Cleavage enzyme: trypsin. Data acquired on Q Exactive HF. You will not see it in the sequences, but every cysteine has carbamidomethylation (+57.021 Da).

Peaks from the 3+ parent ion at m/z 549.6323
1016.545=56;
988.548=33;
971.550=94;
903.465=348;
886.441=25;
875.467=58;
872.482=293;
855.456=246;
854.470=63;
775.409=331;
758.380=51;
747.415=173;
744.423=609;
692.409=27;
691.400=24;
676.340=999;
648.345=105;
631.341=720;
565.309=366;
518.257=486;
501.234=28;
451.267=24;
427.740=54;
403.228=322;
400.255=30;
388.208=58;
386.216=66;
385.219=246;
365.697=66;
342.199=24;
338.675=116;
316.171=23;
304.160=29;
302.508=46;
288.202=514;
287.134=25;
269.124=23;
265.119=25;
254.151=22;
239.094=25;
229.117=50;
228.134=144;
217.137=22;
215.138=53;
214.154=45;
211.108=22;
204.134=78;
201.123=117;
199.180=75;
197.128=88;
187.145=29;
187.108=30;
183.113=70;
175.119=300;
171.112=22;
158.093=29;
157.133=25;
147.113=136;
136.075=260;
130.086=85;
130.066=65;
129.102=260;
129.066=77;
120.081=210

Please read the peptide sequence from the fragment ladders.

Precursor m/z 549.6323 at 3+ works out to 1645.875 Da neutral mass.

The y ions, taken from the C-terminus, build up from water plus a proton (19.018):
y1 175.119: +156.101 = R
y2 304.160: +129.041 = E
y3 403.228: +99.068 = V
y4 518.257: +115.029 = D
y5 631.341: +113.084 = L/I
y6 744.423: +113.082 = L/I
y7 872.482: +128.059 = Q
y8 971.550: +99.068 = V
What remains between the final y ion and the whole peptide (MH+)? 675.33 = an open gap

b series (read from the N-terminus; start 1.007, a proton):
b(n) 385.219: +384.212 = an open gap
b(n) 676.340: +291.121 = a mass that would fit Q + Y
b(n) 775.409: +99.069 = V
b(n) 903.465: +128.056 = Q
b(n) 1016.545: +113.080 = L/I

Putting the steps together: <gap 384.212><gap 291.121>VQLLDVER. This is not a full sequence. Each L may be isoleucine.

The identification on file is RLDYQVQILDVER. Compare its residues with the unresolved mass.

384.212 = RLD (calculated 384.212)
291.121 = YQ (calculated 291.122)
Calculated mass 1645.879 Da; observed 1645.875 Da.

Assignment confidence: confident
Peak labels:
m/z 136.075: Imm-Y
m/z 158.093: y1-NH3
m/z 175.119: y1
m/z 201.123: internal LD-CO
m/z 228.134: internal QV
m/z 229.117: internal LD
m/z 287.134: y2-NH3
m/z 304.160: y2
m/z 316.171: y5^2
m/z 338.675: b5^2
m/z 342.199: internal ILD
m/z 385.219: b3
m/z 388.208: b6^2
m/z 403.228: y3
m/z 427.740: y7-H2O^2
m/z 501.234: y4-NH3
m/z 518.257: y4
m/z 631.341: y5
m/z 648.345: a5
m/z 676.340: b5
m/z 744.423: y6
m/z 747.415: a6
m/z 758.380: b6-NH3
m/z 775.409: b6
m/z 854.470: y7-H2O
m/z 855.456: y7-NH3
m/z 872.482: y7
m/z 875.467: a7
m/z 886.441: b7-NH3
m/z 903.465: b7
m/z 971.550: y8
m/z 1016.545: b8